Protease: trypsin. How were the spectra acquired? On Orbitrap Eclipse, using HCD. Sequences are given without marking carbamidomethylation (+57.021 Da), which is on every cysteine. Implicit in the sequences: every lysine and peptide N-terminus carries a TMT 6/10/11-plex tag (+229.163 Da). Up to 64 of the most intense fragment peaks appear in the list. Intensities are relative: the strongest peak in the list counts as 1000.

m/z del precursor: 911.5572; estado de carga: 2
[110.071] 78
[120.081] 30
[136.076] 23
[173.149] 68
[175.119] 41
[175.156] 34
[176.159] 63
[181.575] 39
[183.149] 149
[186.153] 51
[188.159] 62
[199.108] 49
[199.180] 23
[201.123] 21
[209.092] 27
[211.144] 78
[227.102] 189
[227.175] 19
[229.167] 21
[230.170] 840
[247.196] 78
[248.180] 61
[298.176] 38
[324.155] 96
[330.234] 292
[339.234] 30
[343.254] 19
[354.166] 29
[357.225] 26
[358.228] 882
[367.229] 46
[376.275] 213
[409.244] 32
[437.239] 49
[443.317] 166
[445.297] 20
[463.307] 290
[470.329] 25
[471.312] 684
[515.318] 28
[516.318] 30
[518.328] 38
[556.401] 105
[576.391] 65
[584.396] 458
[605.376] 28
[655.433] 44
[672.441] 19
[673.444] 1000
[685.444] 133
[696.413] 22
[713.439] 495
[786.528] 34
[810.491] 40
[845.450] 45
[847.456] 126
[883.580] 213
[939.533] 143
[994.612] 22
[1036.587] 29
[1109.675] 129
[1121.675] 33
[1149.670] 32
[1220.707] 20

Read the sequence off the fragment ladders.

Precursor m/z 911.5572 at 2+ works out to 1821.100 Da neutral mass.

y ions, from the C-terminus, starting at water plus a proton (19.018):
y1 376.275: +357.257 = K(+229.16)
y2 463.307: +87.032 = S
y3 576.391: +113.084 = L/I
y4 673.444: +97.053 = P
y5 786.528: +113.084 = L/I
y6 883.580: +97.052 = P
y8 1109.675: +226.095 = perhaps E + P (order unknown)
MH+ - last y ion: 712.43 = a gap that this step does not resolve

b series, N-terminal residue first, counted from a proton (1.007):
b1 358.228: +357.221 = Q with the terminal +229.16
b2 471.312: +113.084 = L/I
b3 584.396: +113.084 = L/I
b4 713.439: +129.043 = E
b5 810.491: +97.052 = P
b6 939.533: +129.042 = E
b7 1036.587: +97.054 = P
b8 1149.670: +113.083 = L/I

We match the spectrum to QLLEPEPIPLSK, calculated mass 1821.102 Da. These steps cannot tell L from I.

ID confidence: almost certain, 99%
Ions assigned: 183.149 = internal PI-28, 199.108 = internal EP-28, 199.180 = internal LL-28, 201.123 = internal LS, 209.092 = internal EP-18, 211.144 = internal PI, 227.102 = internal EP, 227.175 = internal LL, 230.170 = intact tag, 298.176 = internal PLS, 324.155 = internal PEP, 330.234 = a1, 358.228 = b1, 376.275 = y1, 437.239 = internal PEPI, 443.317 = a2, 445.297 = y2-18, 463.307 = y2, 471.312 = b2, 556.401 = a3, 576.391 = y3, 584.396 = b3, 655.433 = y4-18, 673.444 = y4, 685.444 = a4, 696.413 = b4-17, 713.439 = b4, 786.528 = y5, 810.491 = b5, 883.580 = y6, 939.533 = b6, 994.612 = y7-18, 1036.587 = b7, 1109.675 = y8, 1121.675 = a8, 1149.670 = b8, 1220.707 = y9-18